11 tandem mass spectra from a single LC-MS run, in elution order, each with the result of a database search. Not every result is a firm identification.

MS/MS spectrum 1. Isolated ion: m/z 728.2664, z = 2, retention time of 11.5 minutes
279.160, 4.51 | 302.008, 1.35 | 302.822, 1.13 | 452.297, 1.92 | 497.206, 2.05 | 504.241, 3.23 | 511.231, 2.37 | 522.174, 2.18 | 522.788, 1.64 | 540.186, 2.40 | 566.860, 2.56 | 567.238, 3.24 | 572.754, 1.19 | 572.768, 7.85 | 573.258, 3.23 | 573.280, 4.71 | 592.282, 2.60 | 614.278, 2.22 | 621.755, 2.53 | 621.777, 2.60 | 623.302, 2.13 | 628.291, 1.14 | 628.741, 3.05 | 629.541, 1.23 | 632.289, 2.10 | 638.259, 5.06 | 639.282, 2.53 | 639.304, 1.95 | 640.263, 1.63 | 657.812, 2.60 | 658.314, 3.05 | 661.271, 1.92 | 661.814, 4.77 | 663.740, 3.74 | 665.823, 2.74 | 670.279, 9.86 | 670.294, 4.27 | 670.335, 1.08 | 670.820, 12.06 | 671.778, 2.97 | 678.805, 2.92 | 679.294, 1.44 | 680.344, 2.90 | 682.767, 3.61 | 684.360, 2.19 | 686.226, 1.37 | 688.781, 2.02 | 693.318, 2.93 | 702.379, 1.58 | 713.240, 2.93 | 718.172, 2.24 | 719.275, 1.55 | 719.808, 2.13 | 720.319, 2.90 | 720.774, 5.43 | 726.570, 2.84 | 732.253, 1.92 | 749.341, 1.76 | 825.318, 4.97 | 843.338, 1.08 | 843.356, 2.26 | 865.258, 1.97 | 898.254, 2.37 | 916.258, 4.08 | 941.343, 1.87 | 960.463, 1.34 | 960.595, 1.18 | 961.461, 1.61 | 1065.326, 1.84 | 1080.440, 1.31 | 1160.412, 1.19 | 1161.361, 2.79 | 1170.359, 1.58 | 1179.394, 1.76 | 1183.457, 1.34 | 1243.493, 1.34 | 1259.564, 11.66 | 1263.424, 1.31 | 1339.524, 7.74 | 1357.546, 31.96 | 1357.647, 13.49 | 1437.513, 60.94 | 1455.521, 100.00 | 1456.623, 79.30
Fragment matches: 504.241: y4 | 522.174: b4-H2O | 540.186: b4 | 573.280: y5-H2O | 661.271: y6-NH3 | 663.740: y11 2+ | 749.341: y7 | 865.258: b7 | 1065.326: y9-H2O | 1161.361: b10-NH3 | 1170.359: y10
Possible peptides: {"ERSS(ph)S(ph)ASSPEMK": "very weak", "ERSS(ph)SASS(ph)PEMK": "very weak", "ERS(ph)SS(ph)ASSPEMK": "very weak", "ERS(ph)S(ph)SASSPEMK": "very weak"}
The doubt is over which residue is modified.

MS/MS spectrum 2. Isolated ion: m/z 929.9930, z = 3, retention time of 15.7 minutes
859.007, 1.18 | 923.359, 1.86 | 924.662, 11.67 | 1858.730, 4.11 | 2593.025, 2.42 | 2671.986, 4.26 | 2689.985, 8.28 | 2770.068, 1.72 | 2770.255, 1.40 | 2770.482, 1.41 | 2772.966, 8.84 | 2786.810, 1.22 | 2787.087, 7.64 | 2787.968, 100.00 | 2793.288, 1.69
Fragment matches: none made
Possible peptides: no reliable match

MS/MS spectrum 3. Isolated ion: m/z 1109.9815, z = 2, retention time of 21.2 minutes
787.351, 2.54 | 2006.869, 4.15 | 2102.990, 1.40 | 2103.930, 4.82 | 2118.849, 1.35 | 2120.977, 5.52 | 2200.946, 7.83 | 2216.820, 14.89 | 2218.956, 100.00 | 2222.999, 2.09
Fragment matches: 2006.869: y19 | 2103.930: y20 | 2218.956: parent
Possible peptides: {"DPAQPMS(ph)PGEATQSGARPADR": "very weak", "DPAQPMSPGEATQS(ph)GARPADR": "very weak", "DPAQPMSPGEAT(ph)QSGARPADR": "very weak"}
The doubt is over which residue is modified.

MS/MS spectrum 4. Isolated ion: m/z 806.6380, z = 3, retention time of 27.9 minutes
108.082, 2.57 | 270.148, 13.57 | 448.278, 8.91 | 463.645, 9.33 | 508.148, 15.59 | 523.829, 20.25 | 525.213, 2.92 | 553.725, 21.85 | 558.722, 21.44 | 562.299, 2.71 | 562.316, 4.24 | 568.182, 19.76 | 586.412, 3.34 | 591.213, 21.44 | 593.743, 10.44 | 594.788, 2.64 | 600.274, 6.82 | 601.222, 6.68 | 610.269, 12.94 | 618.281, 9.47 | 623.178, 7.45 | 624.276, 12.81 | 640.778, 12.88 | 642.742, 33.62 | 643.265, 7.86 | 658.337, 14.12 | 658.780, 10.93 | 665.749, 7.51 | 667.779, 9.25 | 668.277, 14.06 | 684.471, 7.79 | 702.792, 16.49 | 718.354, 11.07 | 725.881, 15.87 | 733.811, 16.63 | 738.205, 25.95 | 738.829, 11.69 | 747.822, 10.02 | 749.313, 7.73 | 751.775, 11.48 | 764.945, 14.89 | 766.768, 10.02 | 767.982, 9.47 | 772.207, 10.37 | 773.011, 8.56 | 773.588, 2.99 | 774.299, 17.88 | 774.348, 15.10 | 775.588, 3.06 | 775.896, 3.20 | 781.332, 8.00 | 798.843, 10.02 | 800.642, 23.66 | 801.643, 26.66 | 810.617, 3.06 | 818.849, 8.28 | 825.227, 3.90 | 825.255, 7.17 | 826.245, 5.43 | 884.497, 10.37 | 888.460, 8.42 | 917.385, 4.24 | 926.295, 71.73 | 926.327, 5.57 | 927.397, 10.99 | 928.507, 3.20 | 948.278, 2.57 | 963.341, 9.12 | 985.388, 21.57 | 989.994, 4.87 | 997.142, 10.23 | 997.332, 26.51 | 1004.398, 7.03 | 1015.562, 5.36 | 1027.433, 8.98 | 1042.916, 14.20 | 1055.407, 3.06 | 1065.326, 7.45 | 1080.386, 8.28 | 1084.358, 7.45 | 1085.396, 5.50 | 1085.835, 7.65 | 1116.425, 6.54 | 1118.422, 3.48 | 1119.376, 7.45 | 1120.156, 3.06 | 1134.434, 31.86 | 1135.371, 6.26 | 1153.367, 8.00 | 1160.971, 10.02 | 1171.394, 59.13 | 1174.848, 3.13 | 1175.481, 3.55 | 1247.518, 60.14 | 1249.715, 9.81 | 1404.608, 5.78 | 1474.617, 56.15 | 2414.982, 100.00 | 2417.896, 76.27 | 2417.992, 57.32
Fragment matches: 463.645: y8 2+ | 525.213: y5-H3PO4 | 558.722: b10-H2O 2+ | 593.743: y12-H3PO4 2+ | 623.178: y5 | 624.276: b11 2+ | 642.742: y12 2+ | 658.780: b12-H2O 2+ | 667.779: b12 2+ | 668.277: b12 2+ M+1 | 702.792: b13-NH3 2+ | 738.205: y6 | 751.775: y14 2+ | 800.642: parent-H2O 3+ | 825.255: y7 | 926.295: y8 | 985.388: b9-H2O | 997.332: y9 | 1084.358: y10 | 1116.425: b10-H2O | 1134.434: b10 | 1153.367: y11-H2O | 1171.394: y11 | 1247.518: b11 | 1474.617: b14-H2O | 2417.896: parent
Possible peptides: {"RDDIEDGDSMISSATSDT(ph)GS(ph)AK": "strong"}

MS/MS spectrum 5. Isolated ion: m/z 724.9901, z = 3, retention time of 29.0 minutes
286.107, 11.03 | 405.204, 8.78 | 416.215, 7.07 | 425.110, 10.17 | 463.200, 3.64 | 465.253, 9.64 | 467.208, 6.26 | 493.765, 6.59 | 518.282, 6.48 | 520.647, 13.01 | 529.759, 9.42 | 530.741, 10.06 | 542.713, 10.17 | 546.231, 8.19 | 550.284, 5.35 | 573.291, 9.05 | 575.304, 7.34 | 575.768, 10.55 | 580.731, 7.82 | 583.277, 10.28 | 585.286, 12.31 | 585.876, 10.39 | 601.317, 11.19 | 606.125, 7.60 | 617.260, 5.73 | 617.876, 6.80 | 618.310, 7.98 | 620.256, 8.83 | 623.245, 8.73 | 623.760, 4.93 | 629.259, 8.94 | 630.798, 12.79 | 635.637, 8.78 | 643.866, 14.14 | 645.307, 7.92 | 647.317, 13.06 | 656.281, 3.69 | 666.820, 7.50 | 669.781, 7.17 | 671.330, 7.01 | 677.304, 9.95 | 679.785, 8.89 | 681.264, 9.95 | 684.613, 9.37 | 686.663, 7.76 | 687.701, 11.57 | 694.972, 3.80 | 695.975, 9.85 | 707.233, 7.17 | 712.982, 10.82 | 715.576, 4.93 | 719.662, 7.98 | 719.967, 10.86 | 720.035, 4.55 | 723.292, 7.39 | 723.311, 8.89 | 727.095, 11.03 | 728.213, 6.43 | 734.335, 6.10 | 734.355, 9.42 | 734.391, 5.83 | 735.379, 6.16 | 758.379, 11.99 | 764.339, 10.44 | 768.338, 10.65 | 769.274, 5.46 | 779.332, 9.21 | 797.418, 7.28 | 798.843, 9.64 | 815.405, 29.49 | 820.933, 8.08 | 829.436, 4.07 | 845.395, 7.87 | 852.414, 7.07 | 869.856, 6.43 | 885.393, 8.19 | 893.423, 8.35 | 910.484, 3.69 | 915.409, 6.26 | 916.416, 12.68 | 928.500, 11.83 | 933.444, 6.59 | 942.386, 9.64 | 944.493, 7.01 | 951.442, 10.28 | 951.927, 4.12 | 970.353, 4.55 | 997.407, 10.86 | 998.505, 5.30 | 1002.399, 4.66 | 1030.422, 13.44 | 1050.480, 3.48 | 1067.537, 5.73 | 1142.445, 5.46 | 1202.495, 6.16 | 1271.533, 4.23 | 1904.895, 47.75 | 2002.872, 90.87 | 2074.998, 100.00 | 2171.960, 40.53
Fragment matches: 405.204: y3 | 416.215: b5 | 518.282: y4 | 530.741: y9-H2O 2+ | 623.245: y10 2+ | 630.798: y11-H3PO4 2+ | 647.317: y5 | 656.281: b12 2+ | 671.330: b13-H3PO4 2+ | 679.785: y11 2+ | 734.355: y6 | 815.405: b8 | 845.395: y7-NH3 | 910.484: b9-H2O | 928.500: b9 | 1904.895: y17-H3PO4 | 2002.872: y17
Possible peptides: {"AVTSGHYVLS(ph)ESQSELEEK": "weak", "AVTSGHYVLSES(ph)QSELEEK": "weak"}
The doubt is over which residue is modified.

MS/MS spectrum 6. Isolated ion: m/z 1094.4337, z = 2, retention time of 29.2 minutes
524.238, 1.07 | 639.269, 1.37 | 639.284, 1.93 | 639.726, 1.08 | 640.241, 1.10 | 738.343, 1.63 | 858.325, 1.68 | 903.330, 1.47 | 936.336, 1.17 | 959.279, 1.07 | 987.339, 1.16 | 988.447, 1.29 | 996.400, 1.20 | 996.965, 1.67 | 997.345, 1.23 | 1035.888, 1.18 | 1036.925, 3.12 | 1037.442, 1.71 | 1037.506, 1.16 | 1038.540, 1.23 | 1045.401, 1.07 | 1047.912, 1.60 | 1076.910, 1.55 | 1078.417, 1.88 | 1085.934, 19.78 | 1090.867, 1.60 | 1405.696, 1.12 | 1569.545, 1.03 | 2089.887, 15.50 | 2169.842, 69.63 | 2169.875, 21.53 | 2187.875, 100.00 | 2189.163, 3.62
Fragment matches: 524.238: y4 | 639.269: y5 | 640.241: b5 | 738.343: y6 | 858.325: y14 2+ | 1085.934: parent-NH3 2+
Possible peptides: {"QTRSS(ph)GS(ph)ETEQVVDFSDR": "very weak", "QTRS(ph)SGS(ph)ETEQVVDFSDR": "very weak", "QTRSS(ph)GSET(ph)EQVVDFSDR": "very weak", "QTRS(ph)SGSET(ph)EQVVDFSDR": "very weak"}
The doubt is over which residue is modified.

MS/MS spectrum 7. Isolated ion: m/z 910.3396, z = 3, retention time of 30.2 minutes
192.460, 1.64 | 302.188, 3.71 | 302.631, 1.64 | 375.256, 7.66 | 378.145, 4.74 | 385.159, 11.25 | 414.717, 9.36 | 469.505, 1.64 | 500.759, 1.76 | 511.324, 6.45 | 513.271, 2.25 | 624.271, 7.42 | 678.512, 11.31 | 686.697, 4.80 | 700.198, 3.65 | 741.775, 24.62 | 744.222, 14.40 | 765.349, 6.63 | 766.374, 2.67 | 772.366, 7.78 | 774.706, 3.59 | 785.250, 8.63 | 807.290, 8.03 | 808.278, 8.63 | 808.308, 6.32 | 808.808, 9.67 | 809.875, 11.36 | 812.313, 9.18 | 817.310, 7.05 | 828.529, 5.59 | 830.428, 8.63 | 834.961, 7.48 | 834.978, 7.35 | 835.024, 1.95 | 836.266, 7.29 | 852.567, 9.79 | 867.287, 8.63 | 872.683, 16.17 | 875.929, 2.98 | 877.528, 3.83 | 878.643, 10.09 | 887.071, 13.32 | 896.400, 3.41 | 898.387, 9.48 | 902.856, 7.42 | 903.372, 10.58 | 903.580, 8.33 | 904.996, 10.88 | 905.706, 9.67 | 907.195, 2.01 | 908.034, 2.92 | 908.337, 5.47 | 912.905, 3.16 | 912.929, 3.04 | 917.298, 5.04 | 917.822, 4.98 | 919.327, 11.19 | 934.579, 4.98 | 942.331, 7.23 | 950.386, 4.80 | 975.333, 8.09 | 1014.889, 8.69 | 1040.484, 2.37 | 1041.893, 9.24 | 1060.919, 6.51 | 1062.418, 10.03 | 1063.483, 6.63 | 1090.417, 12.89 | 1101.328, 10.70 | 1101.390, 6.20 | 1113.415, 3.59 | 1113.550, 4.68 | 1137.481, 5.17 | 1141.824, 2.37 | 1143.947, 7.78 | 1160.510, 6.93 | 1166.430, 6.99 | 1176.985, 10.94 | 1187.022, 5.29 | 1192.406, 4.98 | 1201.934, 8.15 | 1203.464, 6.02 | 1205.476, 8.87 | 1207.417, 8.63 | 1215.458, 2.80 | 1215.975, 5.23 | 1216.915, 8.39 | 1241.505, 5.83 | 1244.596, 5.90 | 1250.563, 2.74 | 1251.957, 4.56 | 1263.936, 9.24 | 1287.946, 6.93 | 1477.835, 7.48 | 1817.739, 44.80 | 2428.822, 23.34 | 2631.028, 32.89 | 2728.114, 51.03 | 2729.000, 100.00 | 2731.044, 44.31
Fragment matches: 511.324: y5 | 765.349: y7 | 785.250: b13 2+ | 896.400: y8 | 917.298: b15 2+ | 1101.328: b18-NH3 2+ | 1113.415: b10-H3PO4 | 1160.510: y10 | 1207.417: y20 2+ | 2428.822: b20 | 2729.000: parent
Possible peptides: {"LDSS(ph)EMDHSENEDYTMSS(ph)PLPGK": "very weak", "LDSS(ph)EMDHSENEDYTMS(ph)SPLPGK": "very weak", "LDSSEMDHS(ph)ENEDYTMSS(ph)PLPGK": "very weak", "LDS(ph)SEMDHSENEDYTMSS(ph)PLPGK": "very weak"}
The doubt is over which residue is modified.

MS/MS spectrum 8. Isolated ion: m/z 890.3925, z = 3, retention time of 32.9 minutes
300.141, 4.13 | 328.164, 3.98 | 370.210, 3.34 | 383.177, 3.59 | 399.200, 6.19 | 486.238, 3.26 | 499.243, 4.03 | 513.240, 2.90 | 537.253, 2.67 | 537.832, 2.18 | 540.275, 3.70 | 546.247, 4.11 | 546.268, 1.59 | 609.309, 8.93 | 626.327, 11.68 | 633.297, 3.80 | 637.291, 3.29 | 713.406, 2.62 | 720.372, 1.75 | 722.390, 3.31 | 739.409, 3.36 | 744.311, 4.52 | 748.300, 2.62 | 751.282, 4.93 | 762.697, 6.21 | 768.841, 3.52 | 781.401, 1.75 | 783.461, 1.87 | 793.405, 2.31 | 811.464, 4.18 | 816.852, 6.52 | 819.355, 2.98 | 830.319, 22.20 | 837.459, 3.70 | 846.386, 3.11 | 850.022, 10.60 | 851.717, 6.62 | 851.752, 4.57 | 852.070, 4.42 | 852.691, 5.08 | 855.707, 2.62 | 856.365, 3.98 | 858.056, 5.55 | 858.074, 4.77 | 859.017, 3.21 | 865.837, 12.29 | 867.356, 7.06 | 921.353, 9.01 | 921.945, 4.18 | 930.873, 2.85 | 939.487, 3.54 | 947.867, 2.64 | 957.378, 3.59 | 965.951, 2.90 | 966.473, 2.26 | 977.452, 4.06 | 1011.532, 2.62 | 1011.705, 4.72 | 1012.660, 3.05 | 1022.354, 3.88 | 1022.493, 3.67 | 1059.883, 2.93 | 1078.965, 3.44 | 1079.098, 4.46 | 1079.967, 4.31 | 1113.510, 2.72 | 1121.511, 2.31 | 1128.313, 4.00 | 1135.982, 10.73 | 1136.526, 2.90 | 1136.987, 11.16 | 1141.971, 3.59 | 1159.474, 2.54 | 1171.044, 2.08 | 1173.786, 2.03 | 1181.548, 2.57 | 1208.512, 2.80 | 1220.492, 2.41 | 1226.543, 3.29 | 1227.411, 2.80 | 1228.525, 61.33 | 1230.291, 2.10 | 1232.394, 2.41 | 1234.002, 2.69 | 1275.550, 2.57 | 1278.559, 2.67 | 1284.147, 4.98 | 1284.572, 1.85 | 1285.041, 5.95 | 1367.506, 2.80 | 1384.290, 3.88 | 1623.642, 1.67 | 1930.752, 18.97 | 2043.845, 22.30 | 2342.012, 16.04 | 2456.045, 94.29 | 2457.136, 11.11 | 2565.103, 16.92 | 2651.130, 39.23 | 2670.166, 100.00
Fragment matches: 328.164: b3 | 399.200: b4 | 513.240: b5 | 546.247: y11 2+ | 546.268: y4 | 609.309: b6-NH3 | 626.327: b6 | 633.297: y5 | 722.390: b7-NH3 | 739.409: b7 | 751.282: y14 2+ | 816.852: y17-H3PO4 2+ | 819.355: y24 3+ | 830.319: y16 2+ | 865.837: y17 2+ | 921.353: y18-H2O 2+ | 939.487: b9 | 957.378: y19-NH3 2+ | 1078.965: y21 2+ | 1135.982: y22 2+ | 1228.525: y24 2+ | 1930.752: y19 | 2043.845: y20 | 2342.012: y23 | 2456.045: y24 | 2457.136: y25-H3PO4
Possible peptides: {"NVNANLLAEAGTS(ph)QDGGDAGTSHDFK": "weak", "NVNANLLAEAGTSQDGGDAGT(ph)SHDFK": "very weak", "NVNANLLAEAGTSQDGGDAGTS(ph)HDFK": "very weak"}
The doubt is over which residue is modified.

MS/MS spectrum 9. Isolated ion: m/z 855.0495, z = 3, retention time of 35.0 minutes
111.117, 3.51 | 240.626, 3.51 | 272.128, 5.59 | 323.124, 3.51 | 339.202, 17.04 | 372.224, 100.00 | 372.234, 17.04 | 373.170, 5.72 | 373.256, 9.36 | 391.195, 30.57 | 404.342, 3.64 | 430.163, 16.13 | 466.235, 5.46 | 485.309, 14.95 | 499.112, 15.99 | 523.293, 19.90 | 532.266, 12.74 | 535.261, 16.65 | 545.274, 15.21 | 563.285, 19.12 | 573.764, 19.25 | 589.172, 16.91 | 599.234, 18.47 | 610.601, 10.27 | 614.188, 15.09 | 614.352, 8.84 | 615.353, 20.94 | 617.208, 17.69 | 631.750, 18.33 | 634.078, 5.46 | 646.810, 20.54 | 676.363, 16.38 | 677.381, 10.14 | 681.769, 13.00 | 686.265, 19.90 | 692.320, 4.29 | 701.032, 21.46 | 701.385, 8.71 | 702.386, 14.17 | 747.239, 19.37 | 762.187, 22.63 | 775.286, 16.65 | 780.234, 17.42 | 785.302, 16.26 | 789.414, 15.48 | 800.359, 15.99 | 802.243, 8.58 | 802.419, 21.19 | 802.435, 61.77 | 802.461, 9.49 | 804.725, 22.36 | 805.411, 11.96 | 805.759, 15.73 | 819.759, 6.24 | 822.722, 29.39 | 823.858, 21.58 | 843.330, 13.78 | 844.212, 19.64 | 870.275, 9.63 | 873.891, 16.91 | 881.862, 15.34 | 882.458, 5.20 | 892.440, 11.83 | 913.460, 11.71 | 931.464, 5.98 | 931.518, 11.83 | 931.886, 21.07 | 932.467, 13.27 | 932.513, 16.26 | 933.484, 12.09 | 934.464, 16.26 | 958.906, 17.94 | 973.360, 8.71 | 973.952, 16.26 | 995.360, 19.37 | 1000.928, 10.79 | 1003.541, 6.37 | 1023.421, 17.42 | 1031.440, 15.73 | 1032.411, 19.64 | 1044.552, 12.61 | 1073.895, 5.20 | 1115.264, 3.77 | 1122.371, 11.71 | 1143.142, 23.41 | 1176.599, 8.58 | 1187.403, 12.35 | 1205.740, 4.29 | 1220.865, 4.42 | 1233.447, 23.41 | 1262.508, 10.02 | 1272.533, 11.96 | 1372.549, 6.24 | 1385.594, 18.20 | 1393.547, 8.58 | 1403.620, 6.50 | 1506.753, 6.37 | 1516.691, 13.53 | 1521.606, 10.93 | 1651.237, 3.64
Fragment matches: 339.202: int(LPQ) | 372.224: y3 | 391.195: int(VQY) | 466.235: y8 2+ | 485.309: y4 | 545.274: b5-H2O | 563.285: b5 | 614.352: y5 | 676.363: b6 | 701.385: y6 | 802.435: y7 | 805.411: b7 | 892.440: b8 | 913.460: y8-H2O | 931.464: y8 | 1000.928: y17 2+ | 1044.552: y9 | 1372.549: b12-H2O
Possible peptides: {"TAVQYIESSDS(ph)EEIETSELPQK": "weak", "TAVQYIESS(ph)DSEEIETSELPQK": "weak"}
The doubt is over which residue is modified.

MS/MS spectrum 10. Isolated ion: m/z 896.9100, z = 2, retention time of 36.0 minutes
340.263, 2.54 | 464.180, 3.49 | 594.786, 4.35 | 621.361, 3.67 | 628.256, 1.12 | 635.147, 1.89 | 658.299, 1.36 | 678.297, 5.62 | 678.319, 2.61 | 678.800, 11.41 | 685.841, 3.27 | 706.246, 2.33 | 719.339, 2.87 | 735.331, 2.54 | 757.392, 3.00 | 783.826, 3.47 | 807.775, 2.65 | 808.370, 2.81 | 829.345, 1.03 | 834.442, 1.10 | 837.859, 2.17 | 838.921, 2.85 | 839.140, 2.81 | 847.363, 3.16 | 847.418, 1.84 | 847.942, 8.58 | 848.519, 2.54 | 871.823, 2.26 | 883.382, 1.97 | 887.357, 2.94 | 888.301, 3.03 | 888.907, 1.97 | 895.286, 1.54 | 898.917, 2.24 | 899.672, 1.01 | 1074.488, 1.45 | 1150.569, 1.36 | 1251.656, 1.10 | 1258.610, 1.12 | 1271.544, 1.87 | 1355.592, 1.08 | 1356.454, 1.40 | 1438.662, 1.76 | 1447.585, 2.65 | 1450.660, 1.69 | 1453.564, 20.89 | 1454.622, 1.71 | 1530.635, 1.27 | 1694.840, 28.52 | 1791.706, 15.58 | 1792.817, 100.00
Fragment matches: 340.263: b3 | 621.361: b6-H3PO4 | 658.299: y5 | 678.297: y12-H3PO4 2+ | 719.339: b6 | 783.826: y13 2+ | 1074.488: y9 | 1355.592: y12-H3PO4 | 1453.564: y12 | 1792.817: parent
Possible peptides: {"ILIPS(ph)DIESSKSS(ph)TR": "very weak", "ILIPS(ph)DIESSKS(ph)STR": "very weak", "ILIPS(ph)DIESSKSST(ph)R": "very weak", "ILIPS(ph)DIES(ph)SKSSTR": "very weak"}
The doubt is over which residue is modified.

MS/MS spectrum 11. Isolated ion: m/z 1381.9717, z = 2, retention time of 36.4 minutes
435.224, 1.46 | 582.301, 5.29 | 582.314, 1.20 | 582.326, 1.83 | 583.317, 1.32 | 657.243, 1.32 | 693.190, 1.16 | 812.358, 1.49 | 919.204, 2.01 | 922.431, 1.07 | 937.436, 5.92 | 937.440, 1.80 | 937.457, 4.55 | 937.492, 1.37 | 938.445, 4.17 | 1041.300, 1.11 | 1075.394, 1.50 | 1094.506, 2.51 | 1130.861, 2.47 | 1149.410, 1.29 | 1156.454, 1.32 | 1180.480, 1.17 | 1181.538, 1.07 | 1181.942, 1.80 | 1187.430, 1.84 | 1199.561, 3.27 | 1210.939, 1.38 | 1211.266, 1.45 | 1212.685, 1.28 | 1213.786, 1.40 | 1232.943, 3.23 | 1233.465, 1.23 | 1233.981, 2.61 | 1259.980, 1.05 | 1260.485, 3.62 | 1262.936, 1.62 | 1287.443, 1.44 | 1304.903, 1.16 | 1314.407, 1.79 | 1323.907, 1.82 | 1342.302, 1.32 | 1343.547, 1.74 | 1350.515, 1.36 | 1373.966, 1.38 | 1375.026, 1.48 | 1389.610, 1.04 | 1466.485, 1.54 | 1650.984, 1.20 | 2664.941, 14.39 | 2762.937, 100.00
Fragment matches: 582.301: y4 | 937.440: y7 | 1187.430: y18 2+ | 1211.266: b9 | 2762.937: parent
Possible peptides: {"DC(cam)NES(ph)T(ph)DNDELEDEPEEPFYR": "weak"}

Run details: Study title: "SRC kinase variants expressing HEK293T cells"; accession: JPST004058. The sample under study is from Homo sapiens. HEK293T cells expressing GFP-fused SRC kinase domain variants were compared with GFP-only control cells. Phosphopeptides were enriched and analysed by phosphoproteomics to study the effects of the variants. Recorded for this sample: strain: HEK293T; material: cell lysate; extract: TiO2 phosphopeptide enrichment; genotype: GFP only (control). Proteins were proteolysed with trypsin.